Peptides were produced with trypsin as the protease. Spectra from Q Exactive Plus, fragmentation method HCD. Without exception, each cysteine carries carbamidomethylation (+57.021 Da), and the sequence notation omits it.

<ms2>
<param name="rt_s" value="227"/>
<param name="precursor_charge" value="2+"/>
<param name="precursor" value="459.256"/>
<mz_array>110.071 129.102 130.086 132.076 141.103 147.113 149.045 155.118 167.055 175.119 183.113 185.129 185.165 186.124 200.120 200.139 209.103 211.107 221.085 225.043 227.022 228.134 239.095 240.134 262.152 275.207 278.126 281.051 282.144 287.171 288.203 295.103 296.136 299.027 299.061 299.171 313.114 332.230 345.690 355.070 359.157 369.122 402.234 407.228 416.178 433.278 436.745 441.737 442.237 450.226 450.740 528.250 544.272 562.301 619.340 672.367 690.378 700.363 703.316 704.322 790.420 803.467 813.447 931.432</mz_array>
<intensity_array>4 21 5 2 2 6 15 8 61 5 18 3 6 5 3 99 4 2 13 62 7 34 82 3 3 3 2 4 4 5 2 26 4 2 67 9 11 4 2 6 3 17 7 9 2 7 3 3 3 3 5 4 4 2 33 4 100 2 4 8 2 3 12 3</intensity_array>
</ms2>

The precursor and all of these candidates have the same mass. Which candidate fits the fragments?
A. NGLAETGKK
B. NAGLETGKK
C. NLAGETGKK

Answer: C

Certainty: firm, 99%
Fragment ions: 147.113 y1, 275.207 y2, 332.230 y3, 433.278 y4, 619.340 y6, 690.378 y7, 345.690 y7++, 803.467 y8, 402.234 y8++, 228.134 b2, 299.171 b3, 129.102 y1-H2O, 130.086 y1-NH3, 672.367 y7-H2O, 211.107 b2-NH3, 282.144 b3-NH3, 200.139 a2, 450.740 p-NH3++, 287.171 internal TGK, 359.157 internal AGET